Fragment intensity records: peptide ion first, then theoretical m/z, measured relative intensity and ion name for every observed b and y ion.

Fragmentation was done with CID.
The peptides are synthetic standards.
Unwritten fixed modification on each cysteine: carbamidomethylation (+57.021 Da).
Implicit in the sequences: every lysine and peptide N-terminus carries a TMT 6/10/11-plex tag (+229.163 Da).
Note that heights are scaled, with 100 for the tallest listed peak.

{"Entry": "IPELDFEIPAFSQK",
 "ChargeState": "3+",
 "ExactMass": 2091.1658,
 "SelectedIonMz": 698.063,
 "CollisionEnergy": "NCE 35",
 "mass": [343.254, 369.721, 376.276, 453.766, 504.334, 510.308, 569.350, 574.829, 591.366, 648.363, 682.434, 738.435, 797.461, 809.472, 875.467, 906.525, 944.529, 1019.609, 1073.572, 1186.656, 1354.746],
 "height": [5, 2, 34, 100, 18, 9, 6, 3, 24, 5, 7, 13, 7, 6, 6, 70, 3, 3, 29, 54, 1],
 "ann": ["b1", "y4²⁺", "y1", "y6²⁺", "y2", "y7²⁺", "b3", "y8²⁺", "y3", "y9²⁺", "b4", "y4", "b5", "y5", "y13²⁺", "y6", "b6", "y7", "b7", "b8", "b10"]}

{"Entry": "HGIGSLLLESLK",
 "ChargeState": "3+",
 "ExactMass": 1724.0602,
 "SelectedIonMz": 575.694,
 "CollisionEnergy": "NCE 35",
 "mass": [341.198, 376.276, 397.740, 409.763, 454.282, 489.360, 510.824, 537.335, 618.861, 675.403, 681.388, 705.434, 794.472, 818.518, 907.556, 1020.640],
 "height": [2, 100, 22, 3, 84, 32, 41, 2, 54, 38, 2, 28, 9, 9, 11, 2],
 "ann": ["b5²⁺", "y1", "b6²⁺", "y5²⁺", "b7²⁺", "y2", "b8²⁺", "b3", "b10²⁺", "b11²⁺", "b5", "y4", "b6", "y5", "b7", "b8"]}

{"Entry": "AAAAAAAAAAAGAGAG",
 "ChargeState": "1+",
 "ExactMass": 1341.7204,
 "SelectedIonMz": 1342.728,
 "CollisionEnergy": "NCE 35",
 "mass": [443.282, 514.319, 585.356, 656.393, 727.430, 798.467, 869.504, 940.541, 1011.578, 1068.600, 1139.637, 1196.658, 1267.696],
 "height": [11, 21, 33, 48, 66, 86, 100, 98, 84, 60, 71, 51, 85],
 "ann": ["b3", "b4", "b5", "b6", "b7", "b8", "b9", "b10", "b11", "b12", "b13", "b14", "b15"]}

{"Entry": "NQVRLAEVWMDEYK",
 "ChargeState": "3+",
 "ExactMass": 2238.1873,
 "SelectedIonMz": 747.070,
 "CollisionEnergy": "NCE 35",
 "mass": [344.213, 364.224, 376.276, 456.285, 457.728, 472.272, 520.806, 539.339, 550.768, 570.340, 571.340, 600.302, 663.380, 664.823, 668.382, 700.342, 727.441, 728.900, 756.884, 783.409, 786.414, 834.935, 840.525, 850.935, 884.469, 911.562, 914.449, 932.467, 948.498, 1040.605, 1100.528, 1139.673, 1199.597, 1325.753, 1328.639, 1512.761, 1571.820],
 "height": [5, 4, 24, 6, 4, 5, 23, 28, 2, 22, 7, 3, 32, 10, 51, 2, 9, 25, 9, 32, 100, 2, 2, 23, 7, 3, 20, 9, 7, 18, 12, 11, 6, 4, 2, 1, 2],
 "ann": ["b1", "b4²⁺", "y1", "b6²⁺", "y5²⁺", "b2", "b7²⁺", "y2", "y6²⁺", "b8²⁺", "b3", "y7²⁺", "b9²⁺", "y8²⁺", "y3", "y9²⁺", "b4", "b10²⁺", "y10²⁺", "y4", "b11²⁺", "y11²⁺", "b5", "b12²⁺", "y12²⁺", "b6", "y5", "b13²⁺", "y13²⁺", "b7", "y6", "b8", "y7", "b9", "y8", "y10", "b11"]}

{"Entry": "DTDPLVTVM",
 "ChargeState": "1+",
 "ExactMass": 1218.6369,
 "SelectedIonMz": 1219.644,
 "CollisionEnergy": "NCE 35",
 "mass": [345.197, 446.245, 561.272, 562.327, 658.325, 659.380, 771.409, 870.477, 971.525, 1070.593],
 "height": [1, 3, 100, 3, 3, 3, 31, 70, 30, 41],
 "ann": ["b1", "b2", "b3", "y5", "b4", "y6", "b5", "b6", "b7", "b8"]}

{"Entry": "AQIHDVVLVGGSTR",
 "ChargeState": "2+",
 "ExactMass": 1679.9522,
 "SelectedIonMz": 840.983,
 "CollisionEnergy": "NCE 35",
 "mass": [301.207, 345.201, 420.220, 429.266, 444.269, 477.242, 496.790, 542.350, 553.332, 570.312, 576.310, 602.866, 631.377, 659.888, 679.409, 689.394, 690.883, 703.404, 753.927, 788.462, 794.436, 887.531, 893.504, 992.573, 1002.558, 1105.657, 1139.617, 1204.725, 1252.701, 1261.747, 1318.768, 1380.759, 1506.848],
 "height": [15, 2, 3, 45, 1, 24, 23, 33, 13, 3, 13, 8, 2, 6, 22, 19, 9, 3, 7, 24, 100, 100, 19, 28, 34, 23, 72, 22, 24, 4, 3, 18, 9],
 "ann": ["b1", "y7²⁺", "y4", "b2", "y9²⁺", "y5", "b7²⁺", "b3", "b8²⁺", "y11²⁺", "y6", "b9²⁺", "b10²⁺", "b11²⁺", "b4", "y7", "y13²⁺", "b12²⁺", "b13²⁺", "y8", "b5", "y9", "b6", "b7", "y10", "b8", "y11", "b9", "y12", "b10", "b11", "y13", "b13"]}

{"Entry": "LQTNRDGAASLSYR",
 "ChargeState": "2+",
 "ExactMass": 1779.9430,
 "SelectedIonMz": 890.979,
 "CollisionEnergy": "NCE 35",
 "mass": [338.182, 343.254, 425.214, 471.313, 538.298, 543.299, 572.361, 578.817, 605.302, 622.333, 625.330, 655.826, 678.875, 686.403, 696.367, 719.855, 722.391, 767.405, 803.923, 824.426, 842.505, 939.453, 957.531, 1014.553, 1085.590, 1156.627, 1209.597, 1243.659, 1356.743, 1443.775, 1606.839],
 "height": [2, 6, 2, 6, 2, 1, 3, 2, 1, 5, 3, 2, 4, 5, 3, 2, 7, 3, 12, 100, 12, 16, 77, 1, 2, 3, 1, 2, 3, 2, 10],
 "ann": ["y2", "b1", "y3", "b2", "y4", "b8²⁺", "b3", "b9²⁺", "y11²⁺", "b10²⁺", "y5", "y12²⁺", "b11²⁺", "b4", "y6", "y13²⁺", "b12²⁺", "y7", "b13²⁺", "y8", "b5", "y9", "b6", "b7", "b8", "b9", "y11", "b10", "b11", "b12", "b13"]}

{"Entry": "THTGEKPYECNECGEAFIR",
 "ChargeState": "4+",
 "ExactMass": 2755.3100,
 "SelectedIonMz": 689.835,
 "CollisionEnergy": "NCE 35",
 "mass": [285.166, 288.203, 371.554, 378.198, 403.905, 426.705, 435.271, 458.259, 468.277, 491.227, 501.273, 506.309, 548.248, 554.617, 556.827, 569.324, 592.631, 605.353, 626.346, 628.263, 635.645, 667.984, 692.373, 707.996, 751.406, 755.389, 763.687, 774.689, 822.843, 823.712, 831.422, 852.403, 861.407, 888.443, 952.964, 981.446, 1032.980, 1061.490, 1095.489, 1255.519],
 "height": [1, 3, 5, 2, 2, 6, 7, 3, 4, 2, 11, 22, 5, 15, 32, 1, 27, 1, 7, 4, 100, 3, 4, 6, 38, 2, 4, 15, 9, 11, 7, 28, 6, 8, 11, 5, 2, 2, 4, 1],
 "ann": ["b3²⁺", "y2", "b6³⁺", "b5²⁺", "b7³⁺", "y7²⁺", "y3", "b8³⁺", "b2", "y8²⁺", "b9³⁺", "y4", "y9²⁺", "b10³⁺", "b6²⁺", "b3", "b11³⁺", "b7²⁺", "b4", "y10²⁺", "b12³⁺", "y14³⁺", "y6", "b14³⁺", "b9²⁺", "b5", "y17³⁺", "b16³⁺", "y13²⁺", "b17³⁺", "b10²⁺", "y7", "b18³⁺", "b11²⁺", "b12²⁺", "y8", "b13²⁺", "b14²⁺", "y9", "y10"]}

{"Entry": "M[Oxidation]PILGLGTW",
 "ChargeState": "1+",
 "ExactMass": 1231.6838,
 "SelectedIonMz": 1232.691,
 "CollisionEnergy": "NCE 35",
 "mass": [377.206, 474.258, 476.250, 533.272, 587.342, 646.356, 700.427, 757.448, 856.493, 870.532, 927.553, 1028.601],
 "height": [13, 3, 1, 4, 25, 8, 43, 26, 85, 63, 39, 100],
 "ann": ["b1", "b2", "y4", "y5", "b3", "y6", "b4", "b5", "y8", "b6", "b7", "b8"]}